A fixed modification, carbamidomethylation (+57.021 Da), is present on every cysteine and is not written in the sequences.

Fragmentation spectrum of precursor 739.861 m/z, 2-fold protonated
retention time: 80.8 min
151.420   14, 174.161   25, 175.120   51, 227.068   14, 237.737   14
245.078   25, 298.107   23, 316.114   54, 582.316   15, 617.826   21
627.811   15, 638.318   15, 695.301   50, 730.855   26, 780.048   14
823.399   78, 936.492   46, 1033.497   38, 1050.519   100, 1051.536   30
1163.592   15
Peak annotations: 175.120: y1; 695.301: y5; 823.399: y6; 936.492: y7; 1050.519: y8; 1163.592: y9; 582.316: y9²⁺; 617.826: y10²⁺; 245.078: b2; 316.114: b3; 1033.497: y8-NH3; 227.068: b2-H2O; 298.107: b3-H2O; 638.318: b6-H2O; 730.855: p-H2O²⁺
Leading candidate: EDALNLKEEFDR
P(correct): 99%
Molecular formula: C63H99N17O24
Explained intensity: 83%
Neutral mass: 1477.707 Da
Cleavage: one end was not made by the enzyme
Residues the ladder does not order: E1-D2, E8-D11

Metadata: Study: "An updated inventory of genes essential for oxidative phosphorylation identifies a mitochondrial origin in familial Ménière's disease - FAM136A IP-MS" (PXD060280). Species sampled: Homo sapiens. The digesting enzyme was trypsin. Instrument used: Orbitrap Exploris 480. Fragmentation used: HCD.